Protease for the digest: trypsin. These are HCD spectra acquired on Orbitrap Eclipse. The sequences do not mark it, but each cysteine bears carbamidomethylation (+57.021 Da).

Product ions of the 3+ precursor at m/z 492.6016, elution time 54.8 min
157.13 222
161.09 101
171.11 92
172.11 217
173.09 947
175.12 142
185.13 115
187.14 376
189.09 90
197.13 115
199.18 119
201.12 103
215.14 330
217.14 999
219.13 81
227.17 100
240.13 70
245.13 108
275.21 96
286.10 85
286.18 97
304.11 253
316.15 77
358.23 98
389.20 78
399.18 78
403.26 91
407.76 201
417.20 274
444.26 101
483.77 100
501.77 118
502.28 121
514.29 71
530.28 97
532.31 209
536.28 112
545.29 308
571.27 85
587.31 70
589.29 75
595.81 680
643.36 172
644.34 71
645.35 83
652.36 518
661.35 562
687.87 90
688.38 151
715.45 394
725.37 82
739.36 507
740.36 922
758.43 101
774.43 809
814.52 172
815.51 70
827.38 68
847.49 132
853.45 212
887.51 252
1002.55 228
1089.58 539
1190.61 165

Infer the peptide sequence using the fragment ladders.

For precursor m/z 492.6016 and charge 3+: neutral mass 1474.783 Da.

The y series is read from the C-terminus and starts from water plus a proton (19.018):
y2 275.21: +256.19 = possibly K + K
y3 403.26: +128.05 = Q
y4 532.31: +129.05 = E
y5 661.35: +129.04 = E
y6 774.43: +113.08 = L/I
y7 887.51: +113.08 = L/I
y8 1002.55: +115.04 = D
y9 1089.58: +87.03 = S
y10 1190.61: +101.03 = T
Difference between MH+ and the last y ion: 285.18 = residues left unassigned

With a proton (1.007) as the starting point, the b ladder from the N-terminus reads:
b2 173.09: +172.08 = a gap (could be A + T, in either order)
b3 286.18: +113.09 = L/I
b 589.29: +303.11 = residues left unassigned

Partial sequence: (172.08 Da)LTSDLLEEQ(256.19 Da). Each L may be isoleucine.

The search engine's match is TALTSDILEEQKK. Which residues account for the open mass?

TA accounts for the 172.08 gap (calc. 172.085).
KK accounts for the 256.19 gap (calc. 256.190).
Whole peptide: calculated 1474.788 Da, measured 1474.783.

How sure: 99%
Interpreted peaks:
157.13: internal AL-CO
161.09: internal TS-CO
173.09: b2
185.13: internal AL
187.14: internal LT-CO
189.09: internal TS
197.13: internal LT-H2O
199.18: internal IL-CO
215.14: internal LT
227.17: internal IL
275.21: y2
286.10: internal TSD-H2O
286.18: b3
304.11: internal TSD
316.15: internal SDI
403.26: y3
417.20: internal LTSD
444.26: y7++
501.77: y8++
502.28: y8++ 13C
514.29: y4-H2O
532.31: y4
536.28: y9-H2O++
545.29: y9++
571.27: b6-H2O
587.31: y10-NH3++
589.29: b6
595.81: y10++
652.36: y11++
661.35: y5
687.87: y12++
688.38: y12++ 13C
774.43: y6
887.51: y7
1002.55: y8
1089.58: y9
1190.61: y10